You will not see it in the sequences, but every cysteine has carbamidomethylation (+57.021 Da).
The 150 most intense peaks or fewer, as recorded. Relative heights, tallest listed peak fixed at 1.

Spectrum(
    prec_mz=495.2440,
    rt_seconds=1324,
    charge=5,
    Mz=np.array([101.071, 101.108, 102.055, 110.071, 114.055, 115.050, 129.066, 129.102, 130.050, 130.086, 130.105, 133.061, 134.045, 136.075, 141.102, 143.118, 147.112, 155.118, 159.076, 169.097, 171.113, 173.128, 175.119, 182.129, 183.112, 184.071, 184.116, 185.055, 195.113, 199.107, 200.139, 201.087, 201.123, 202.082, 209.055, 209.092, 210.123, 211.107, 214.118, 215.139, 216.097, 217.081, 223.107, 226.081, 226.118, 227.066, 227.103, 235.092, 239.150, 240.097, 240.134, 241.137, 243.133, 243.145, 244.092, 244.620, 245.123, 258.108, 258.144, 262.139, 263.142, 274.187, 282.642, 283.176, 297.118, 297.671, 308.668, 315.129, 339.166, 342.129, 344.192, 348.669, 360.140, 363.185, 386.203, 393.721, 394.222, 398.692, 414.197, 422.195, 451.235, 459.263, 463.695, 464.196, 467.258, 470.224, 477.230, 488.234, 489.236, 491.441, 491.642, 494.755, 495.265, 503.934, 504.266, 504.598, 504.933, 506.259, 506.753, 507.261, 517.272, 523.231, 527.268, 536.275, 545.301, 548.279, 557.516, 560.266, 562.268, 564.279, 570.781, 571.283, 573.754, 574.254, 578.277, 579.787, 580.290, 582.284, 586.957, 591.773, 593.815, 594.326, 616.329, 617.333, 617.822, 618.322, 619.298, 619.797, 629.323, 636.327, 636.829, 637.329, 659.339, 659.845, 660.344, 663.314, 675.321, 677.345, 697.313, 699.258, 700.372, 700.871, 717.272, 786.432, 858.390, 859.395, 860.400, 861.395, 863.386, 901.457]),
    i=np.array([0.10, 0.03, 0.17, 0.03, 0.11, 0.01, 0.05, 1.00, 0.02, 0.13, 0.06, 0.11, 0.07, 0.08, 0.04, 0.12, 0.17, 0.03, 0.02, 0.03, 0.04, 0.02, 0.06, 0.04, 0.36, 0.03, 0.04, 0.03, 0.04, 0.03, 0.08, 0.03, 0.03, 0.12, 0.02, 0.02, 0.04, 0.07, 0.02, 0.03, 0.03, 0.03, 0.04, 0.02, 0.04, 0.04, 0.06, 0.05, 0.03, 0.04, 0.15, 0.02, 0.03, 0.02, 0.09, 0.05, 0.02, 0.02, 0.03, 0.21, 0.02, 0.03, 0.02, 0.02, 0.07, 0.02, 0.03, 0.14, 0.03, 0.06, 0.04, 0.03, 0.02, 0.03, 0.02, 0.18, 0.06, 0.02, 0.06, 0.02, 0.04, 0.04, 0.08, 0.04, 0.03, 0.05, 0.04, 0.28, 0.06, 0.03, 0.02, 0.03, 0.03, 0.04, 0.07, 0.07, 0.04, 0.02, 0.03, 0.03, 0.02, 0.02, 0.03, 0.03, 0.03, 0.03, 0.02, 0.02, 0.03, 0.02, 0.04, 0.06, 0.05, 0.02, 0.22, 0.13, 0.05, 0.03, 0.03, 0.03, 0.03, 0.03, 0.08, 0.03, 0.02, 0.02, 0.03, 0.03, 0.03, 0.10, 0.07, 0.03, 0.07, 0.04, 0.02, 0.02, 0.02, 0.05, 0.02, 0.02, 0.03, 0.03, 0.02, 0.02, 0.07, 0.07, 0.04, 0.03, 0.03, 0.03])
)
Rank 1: QVEKNDDDQKIEQDGIKPEDK with an M+1 precursor
Reliability: 90%
Modifications: none; Formula: C102H167N29O42; Theoretical neutral mass: 2470.1823 Da; Matched intensity: 48%; Cleavages seen: 10 of 20; From protein: Neuromodulin (GAP43, P17677); Residues: 10-30; Taxon: Homo sapiens; Measured neutral mass: 2471.184 Da (M+1 peak)
Labelled peaks:
  129.102 y1-H2O
  488.234 y4
  262.139 y2
  393.721 y7^2
  102.055 immonium E
  147.112 y1
  130.086 y1-NH3
  579.787 y10^2
  101.071 a1
  636.327 y11^2
  616.329 y5
  463.695 b8-H2O^2
  200.139 a2
  211.107 b2-NH3
  636.829 y11^2+i
  130.105 y1-H2O+i
  489.236 y4+i
  414.197 int(QDGI)
  394.222 y7^2+i
  342.129 int(PED)
  571.283 y10-H2O^2+i
  244.620 y4^2
  580.290 y10^2+i
  470.224 y4-H2O
  464.196 b8-H2O^2+i
  210.123 b2-H2O
  451.235 y8^2
  570.781 y10-H2O^2
  700.372 y12^2
  506.753 y9-NH3^2
  548.279 y14^3
  637.329 y11^2+2i
  901.457 y8
  308.668 y5^2
  617.333 y5+i
  101.108 immonium K
  591.773 b10-H2O^2
  339.166 b3-H2O
  491.441 parent-H2O^5
  619.298 b16^3
  582.284 b5-NH3
  863.386 b15-NH3^2
  348.669 b6-H2O^2
  700.871 y12^2+i
  491.642 parent-NH3^5
  263.142 y2+i
  697.313 b6-NH3
  786.432 y7
  245.123 y4^2+i
  506.259 y9-H2O^2

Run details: Sample from Homo sapiens. The sample: method: strong cation exchange fractionation; extract: strong cation exchange peptide fraction; fraction: SCX fraction 3. Digestion: trypsin. Fragmentation: HCD.